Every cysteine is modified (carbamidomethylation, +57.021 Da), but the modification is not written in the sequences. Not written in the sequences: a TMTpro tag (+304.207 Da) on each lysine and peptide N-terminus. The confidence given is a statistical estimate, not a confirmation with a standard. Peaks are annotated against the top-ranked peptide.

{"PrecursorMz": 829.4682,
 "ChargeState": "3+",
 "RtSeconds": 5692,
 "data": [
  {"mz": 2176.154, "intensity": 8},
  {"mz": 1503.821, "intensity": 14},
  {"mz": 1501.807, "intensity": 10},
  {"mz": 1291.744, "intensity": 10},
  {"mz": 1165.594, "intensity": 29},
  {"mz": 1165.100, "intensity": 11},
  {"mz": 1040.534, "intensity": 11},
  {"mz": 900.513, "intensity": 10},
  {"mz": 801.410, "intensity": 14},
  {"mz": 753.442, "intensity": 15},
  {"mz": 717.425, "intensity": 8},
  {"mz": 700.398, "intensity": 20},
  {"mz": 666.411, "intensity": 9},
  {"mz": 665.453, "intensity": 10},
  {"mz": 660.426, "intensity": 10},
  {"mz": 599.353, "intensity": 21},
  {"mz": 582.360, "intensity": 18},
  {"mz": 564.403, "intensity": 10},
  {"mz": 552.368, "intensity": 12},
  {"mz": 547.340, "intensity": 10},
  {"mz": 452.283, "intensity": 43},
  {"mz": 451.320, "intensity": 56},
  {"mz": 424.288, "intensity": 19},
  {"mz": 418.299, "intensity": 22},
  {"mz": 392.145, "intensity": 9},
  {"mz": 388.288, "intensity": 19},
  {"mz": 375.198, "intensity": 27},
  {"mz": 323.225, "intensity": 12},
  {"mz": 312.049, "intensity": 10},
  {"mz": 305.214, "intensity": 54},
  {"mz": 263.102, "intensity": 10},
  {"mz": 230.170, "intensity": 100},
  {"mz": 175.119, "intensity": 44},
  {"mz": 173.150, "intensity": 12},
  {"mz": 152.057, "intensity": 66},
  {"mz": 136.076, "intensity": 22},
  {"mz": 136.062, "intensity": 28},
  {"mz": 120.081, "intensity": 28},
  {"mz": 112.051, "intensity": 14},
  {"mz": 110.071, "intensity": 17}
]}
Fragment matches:
- 120.08: immonium F
- 305.21: intact tag
- 424.29: a1
- 451.32: y1
- 452.28: b1
- 552.37: y2
- 599.35: b2
- 666.41: y3
- 700.40: b3
- 753.44: y4
- 900.51: y5
- 1040.53: b6
Ranked matches:
* FFTQPDKNFSNTK, probability 99%
Monoisotopic mass: 2485.3787 Da
Precursor error: +1.6 ppm
Share of listed intensity explained: 34%

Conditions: Sample origin: Homo sapiens. Proteolysis was carried out with trypsin. Data were collected with HCD fragmentation on Orbitrap Exploris 480.